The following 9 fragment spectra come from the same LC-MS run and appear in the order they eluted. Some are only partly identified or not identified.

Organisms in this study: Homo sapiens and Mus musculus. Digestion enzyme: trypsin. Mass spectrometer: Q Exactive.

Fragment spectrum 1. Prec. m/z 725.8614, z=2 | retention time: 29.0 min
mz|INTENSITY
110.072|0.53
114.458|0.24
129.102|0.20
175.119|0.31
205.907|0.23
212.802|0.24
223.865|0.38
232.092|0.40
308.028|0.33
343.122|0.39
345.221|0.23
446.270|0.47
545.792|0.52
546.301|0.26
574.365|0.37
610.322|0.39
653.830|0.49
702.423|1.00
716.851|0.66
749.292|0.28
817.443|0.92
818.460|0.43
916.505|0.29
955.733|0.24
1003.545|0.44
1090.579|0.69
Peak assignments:
175.119	y1
345.221	y3
446.270	y4
574.365	y5
702.423	y6
817.443	y7
916.505	y8
1003.545	y9
1090.579	y10
545.792	y10++
610.322	y11++
653.830	y12++
232.092	b3
749.292	b8
343.122	b4-H2O
716.851	p-H2O++
Candidates, best first:
#1 SGSESSVDQKTVAR | 99%
Molecular formula: C57H99N19O25 | Precursor mass error: +1.6 ppm

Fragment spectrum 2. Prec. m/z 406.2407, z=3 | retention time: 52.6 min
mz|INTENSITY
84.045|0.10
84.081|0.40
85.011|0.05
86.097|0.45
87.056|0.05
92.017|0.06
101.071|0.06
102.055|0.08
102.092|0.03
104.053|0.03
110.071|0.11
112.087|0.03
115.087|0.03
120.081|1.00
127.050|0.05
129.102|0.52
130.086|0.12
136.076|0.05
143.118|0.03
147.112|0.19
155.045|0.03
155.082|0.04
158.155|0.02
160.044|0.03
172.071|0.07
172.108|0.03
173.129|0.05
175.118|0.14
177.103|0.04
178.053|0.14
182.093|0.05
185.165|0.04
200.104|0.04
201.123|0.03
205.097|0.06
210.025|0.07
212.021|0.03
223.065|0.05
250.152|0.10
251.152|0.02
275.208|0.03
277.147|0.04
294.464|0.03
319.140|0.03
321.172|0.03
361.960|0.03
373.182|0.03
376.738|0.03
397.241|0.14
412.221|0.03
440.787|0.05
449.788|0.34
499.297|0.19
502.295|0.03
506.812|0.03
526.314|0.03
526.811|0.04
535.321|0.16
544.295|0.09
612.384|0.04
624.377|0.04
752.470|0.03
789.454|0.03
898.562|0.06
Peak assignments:
147.112	y1
275.208	y2
898.562	y8
449.788	y8++
506.812	y9++
535.321	y10++
205.097	b2
319.140	b3
129.102	y1-H2O
130.086	y1-NH3
440.787	y8-H2O++
526.314	y10-H2O++
526.811	y10-NH3++
177.103	a2
155.082	internal-PG
172.071	internal-GN
412.221	internal-PGEK
84.045	imm(E-H2O)
84.081	imm(K-NH3)
86.097	imm(L/I)
87.056	imm(N)
102.055	imm(E)
120.081	imm(F)
Candidates, best first:
#1 FGNPGEKLVKK | 99%
Molecular formula: C56H93N15O15 | Precursor mass error: +2.2 ppm

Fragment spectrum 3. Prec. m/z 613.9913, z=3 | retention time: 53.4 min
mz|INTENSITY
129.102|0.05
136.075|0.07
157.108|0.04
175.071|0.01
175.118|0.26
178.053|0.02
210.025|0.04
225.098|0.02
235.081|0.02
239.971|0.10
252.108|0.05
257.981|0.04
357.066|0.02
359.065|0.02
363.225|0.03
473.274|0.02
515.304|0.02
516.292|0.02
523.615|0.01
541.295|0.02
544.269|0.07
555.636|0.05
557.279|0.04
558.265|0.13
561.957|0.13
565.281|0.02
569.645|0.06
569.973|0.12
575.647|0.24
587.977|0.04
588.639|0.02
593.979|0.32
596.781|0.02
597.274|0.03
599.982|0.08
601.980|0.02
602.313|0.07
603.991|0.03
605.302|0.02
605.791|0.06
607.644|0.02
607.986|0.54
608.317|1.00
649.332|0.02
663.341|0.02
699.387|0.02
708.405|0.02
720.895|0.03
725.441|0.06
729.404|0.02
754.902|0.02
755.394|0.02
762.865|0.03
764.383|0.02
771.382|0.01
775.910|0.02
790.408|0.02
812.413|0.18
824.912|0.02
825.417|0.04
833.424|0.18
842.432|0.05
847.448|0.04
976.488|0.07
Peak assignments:
175.118	y1
515.304	y4
725.441	y6
363.225	y6++
575.647	y15+++
558.265	b10++
833.424	b15++
157.108	y1-H2O
729.404	y13-NH3++
824.912	b15-NH3++
175.071	a2
607.986	p-H2O+++
608.317	p-NH3+++
136.075	imm(Y)
825.417	b15-NH3++ 13C
Candidates, best first:
#1 DSYGGPPRREPLPSRR | 60%

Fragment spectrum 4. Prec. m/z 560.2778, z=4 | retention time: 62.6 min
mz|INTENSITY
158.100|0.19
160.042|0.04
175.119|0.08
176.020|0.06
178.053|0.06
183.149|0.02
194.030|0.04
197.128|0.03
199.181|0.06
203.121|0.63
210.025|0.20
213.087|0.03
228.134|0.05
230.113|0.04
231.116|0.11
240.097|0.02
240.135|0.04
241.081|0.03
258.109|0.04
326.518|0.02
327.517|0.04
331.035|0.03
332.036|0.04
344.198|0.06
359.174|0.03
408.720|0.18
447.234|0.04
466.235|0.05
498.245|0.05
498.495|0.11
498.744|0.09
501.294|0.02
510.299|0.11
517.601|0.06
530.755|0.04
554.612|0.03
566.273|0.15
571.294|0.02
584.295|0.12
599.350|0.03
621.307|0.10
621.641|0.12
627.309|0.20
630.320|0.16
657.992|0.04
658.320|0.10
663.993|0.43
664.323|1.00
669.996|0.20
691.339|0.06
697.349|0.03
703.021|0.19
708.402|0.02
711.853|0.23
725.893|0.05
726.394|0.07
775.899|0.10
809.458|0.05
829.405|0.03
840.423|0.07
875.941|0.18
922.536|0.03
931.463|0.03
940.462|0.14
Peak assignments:
175.119	y1
344.198	y5++
408.720	y6++
931.463	y7
466.235	y7++
530.755	y8++
566.273	y9++
630.320	y10++
711.853	y11++
775.899	y12++
517.601	y12+++
840.423	y13++
875.941	y14++
584.295	y14+++
940.462	y15++
627.309	y15+++
669.996	y16+++
703.021	y17+++
231.116	b2
359.174	b3
571.294	y4-NH3
203.121	a2
228.134	internal-VQ
230.113	internal-QE-CO
240.097	internal-QE-H2O
258.109	internal-QE
Candidates, best first:
#1 MVQEAEKYKAEDEVQRER | 99%
Molecular formula: C93H152N28O34S | Precursor mass error: +3.3 ppm

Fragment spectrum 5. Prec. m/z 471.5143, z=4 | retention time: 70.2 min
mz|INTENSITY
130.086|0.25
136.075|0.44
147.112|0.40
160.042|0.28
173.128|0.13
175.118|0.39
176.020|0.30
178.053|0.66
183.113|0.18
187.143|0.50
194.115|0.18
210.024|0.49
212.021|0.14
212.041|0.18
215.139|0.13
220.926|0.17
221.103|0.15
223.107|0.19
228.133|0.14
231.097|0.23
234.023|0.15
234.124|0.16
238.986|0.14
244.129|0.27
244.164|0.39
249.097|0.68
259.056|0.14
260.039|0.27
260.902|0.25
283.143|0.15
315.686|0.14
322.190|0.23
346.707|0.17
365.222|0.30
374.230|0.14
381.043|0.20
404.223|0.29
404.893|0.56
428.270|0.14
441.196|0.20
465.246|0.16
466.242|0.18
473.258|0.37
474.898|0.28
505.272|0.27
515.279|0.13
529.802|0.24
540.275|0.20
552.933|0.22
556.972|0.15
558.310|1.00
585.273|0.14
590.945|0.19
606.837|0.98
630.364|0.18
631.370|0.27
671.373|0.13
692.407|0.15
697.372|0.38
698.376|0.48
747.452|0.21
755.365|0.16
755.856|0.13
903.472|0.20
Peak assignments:
175.118	y1
428.270	y3
365.222	y6++
473.258	y8++
529.802	y9++
558.310	y10++
606.837	y11++
404.893	y11+++
671.373	b6
540.275	b5-H2O
404.223	b8-H2O++
Candidates, best first:
#1 KGEKDIPGLTDTTVPRR | 90%
Molecular formula: C80H139N25O27 | Precursor mass error: +0.5 ppm

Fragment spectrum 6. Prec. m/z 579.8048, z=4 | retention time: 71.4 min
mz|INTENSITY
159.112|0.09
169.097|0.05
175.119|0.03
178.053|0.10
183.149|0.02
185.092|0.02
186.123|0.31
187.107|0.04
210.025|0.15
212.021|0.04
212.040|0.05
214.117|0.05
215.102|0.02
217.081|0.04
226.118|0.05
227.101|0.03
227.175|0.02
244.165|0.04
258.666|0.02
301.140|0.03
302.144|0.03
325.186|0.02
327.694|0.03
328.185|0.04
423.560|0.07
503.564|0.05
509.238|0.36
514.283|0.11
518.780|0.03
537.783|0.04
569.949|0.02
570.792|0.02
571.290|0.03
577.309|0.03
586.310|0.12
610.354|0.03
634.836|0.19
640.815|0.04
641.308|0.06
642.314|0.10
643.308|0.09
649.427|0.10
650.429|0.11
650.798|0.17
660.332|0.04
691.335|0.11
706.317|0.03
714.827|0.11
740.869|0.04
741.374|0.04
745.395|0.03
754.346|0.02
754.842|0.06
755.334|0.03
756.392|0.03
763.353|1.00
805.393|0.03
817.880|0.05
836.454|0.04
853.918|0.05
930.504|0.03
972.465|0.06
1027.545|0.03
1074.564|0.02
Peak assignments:
175.119	y1
258.666	y4++
745.395	y6
691.335	y11++
740.869	y12++
805.393	y13++
853.918	y14++
185.092	b2
610.354	b6
836.454	b8
518.780	b10++
640.815	b12++
741.374	y12++ 13C
Candidates, best first:
#1 SPSKPLPEVTDEYKNDVKNR | 90%
Molecular formula: C100H162N28O35 | Precursor mass error: +6.2 ppm

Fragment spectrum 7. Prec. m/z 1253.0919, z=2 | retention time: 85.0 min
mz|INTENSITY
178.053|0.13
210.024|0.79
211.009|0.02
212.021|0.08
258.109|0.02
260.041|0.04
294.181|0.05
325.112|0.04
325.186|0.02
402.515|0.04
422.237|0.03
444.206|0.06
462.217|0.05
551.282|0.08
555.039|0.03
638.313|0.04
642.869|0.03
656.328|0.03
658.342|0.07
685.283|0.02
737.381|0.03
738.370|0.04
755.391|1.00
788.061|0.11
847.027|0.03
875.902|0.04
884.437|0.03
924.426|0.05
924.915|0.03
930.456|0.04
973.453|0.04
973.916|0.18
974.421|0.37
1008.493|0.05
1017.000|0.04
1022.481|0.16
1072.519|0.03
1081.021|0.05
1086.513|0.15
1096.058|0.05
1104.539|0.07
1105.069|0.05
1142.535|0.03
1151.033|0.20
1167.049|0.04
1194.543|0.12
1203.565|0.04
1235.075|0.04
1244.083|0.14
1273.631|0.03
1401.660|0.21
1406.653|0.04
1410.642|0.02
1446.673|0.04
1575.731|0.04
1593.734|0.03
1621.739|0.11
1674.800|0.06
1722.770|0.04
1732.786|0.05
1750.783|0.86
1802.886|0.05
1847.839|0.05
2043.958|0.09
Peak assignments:
462.217	y4
658.342	y6
755.391	y7
884.437	y8
1446.673	y13
1575.731	y14
1674.800	y15
1802.886	y16
1081.021	y20++
1167.049	y22++
930.456	b10
1401.660	b14
1621.739	b16
1750.783	b17
875.902	b17++
1847.839	b18
924.426	b18++
2043.958	b20
1022.481	b20++
1086.513	b21++
1151.033	b22++
1194.543	b23++
444.206	y4-H2O
737.381	y7-H2O
738.370	y7-NH3
1072.519	y20-NH3++
685.283	b8-H2O
1732.786	b17-H2O
1142.535	b22-NH3++
1244.083	p-H2O++
258.109	internal-QE
294.181	internal-PPV
325.186	internal-PVQ
422.237	internal-PPVQ
551.282	internal-PPVQE
638.313	internal-PPVQES
Candidates, best first:
#1 ATGDETGAKVERADGYEPPVQESV | 99%
Molecular formula: C105H165N29O42 | Precursor mass error: +1.0 ppm

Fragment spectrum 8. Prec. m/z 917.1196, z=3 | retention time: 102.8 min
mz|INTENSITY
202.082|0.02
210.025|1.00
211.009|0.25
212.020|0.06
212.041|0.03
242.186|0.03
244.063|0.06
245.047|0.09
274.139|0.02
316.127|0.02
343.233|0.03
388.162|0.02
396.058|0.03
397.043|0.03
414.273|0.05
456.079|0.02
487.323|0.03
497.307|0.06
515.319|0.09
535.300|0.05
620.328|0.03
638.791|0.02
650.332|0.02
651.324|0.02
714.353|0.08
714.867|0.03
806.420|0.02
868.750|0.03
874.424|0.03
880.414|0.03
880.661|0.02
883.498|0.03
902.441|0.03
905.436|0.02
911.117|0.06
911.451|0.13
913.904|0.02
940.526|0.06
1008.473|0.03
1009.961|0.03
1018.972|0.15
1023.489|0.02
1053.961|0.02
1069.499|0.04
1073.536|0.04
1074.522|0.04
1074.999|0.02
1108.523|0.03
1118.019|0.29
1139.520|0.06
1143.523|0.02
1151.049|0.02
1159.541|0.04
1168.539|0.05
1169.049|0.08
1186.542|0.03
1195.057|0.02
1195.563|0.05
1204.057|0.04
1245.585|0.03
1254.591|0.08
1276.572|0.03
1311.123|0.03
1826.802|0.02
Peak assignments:
535.300	y4
650.332	y5
880.414	y7
1008.473	y8
1139.520	y9
1276.572	y10
638.791	y10++
1826.802	y16
913.904	y16++
1018.972	y18++
1069.499	y19++
1118.019	y20++
1168.539	y21++
1204.057	y22++
1254.591	y23++
1311.123	y24++
874.424	y24+++
242.186	b2
343.233	b3
414.273	b4
515.319	b5
1009.961	y18-H2O++
1159.541	y21-H2O++
1195.057	y22-H2O++
1195.563	y22-NH3++
1245.585	y23-H2O++
497.307	b5-H2O
487.323	a5
911.117	p-H2O+++
911.451	p-NH3+++
274.139	internal-TAT
1169.049	y21++ 13C
Candidates, best first:
#1 KLTATPTPLGGMTGFHMQTEDRTMK | 99%
Molecular formula: C117H193N33O37S3 | Precursor mass error: -1.0 ppm

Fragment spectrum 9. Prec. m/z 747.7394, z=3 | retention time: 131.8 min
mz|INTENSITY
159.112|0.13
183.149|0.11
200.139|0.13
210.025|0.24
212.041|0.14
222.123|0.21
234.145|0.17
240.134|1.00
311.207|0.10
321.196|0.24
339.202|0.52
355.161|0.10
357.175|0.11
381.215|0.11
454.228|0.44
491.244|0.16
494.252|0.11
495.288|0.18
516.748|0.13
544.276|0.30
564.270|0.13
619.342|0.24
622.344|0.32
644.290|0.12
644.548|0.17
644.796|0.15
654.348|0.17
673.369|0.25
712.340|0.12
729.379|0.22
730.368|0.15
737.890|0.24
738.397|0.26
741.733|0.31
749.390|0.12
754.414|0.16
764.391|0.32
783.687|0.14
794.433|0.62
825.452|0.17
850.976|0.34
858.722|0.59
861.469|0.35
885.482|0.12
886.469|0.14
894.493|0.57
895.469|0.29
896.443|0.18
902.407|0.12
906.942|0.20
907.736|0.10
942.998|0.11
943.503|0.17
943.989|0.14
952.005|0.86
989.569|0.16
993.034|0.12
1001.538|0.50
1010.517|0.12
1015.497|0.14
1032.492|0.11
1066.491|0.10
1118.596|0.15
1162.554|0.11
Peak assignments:
234.145	y2
491.244	y4
619.342	y5
861.469	y7
989.569	y8
495.288	y8++
1118.596	y9
673.369	y11++
737.890	y12++
794.433	y13++
850.976	y14++
894.493	y15++
952.005	y16++
1001.538	y17++
240.134	b2
339.202	b3
454.228	b4
654.348	b6
1010.517	b9
730.368	y6-H2O
729.379	y12-NH3++
885.482	y15-H2O++
942.998	y16-H2O++
943.503	y16-NH3++
993.034	y17-NH3++
222.123	b2-H2O
321.196	b3-H2O
311.207	a3
741.733	p-H2O+++
357.175	internal-LEN
738.397	y12++ 13C
Candidates, best first:
#1 [-17.0265]-QKVDSLLENLEKIEKEQSK | 99%
Molecular formula: C97H165N25O35 | Precursor mass error: +2.8 ppm
Further peaks fit a co-eluting peptide: KEKEEEELFPESERPEMLSEQEHMSISGSSAR [z=5] - y6 564.270, y8 764.391, b7 902.407, b8 1015.497, y10 1032.492, b9 1162.554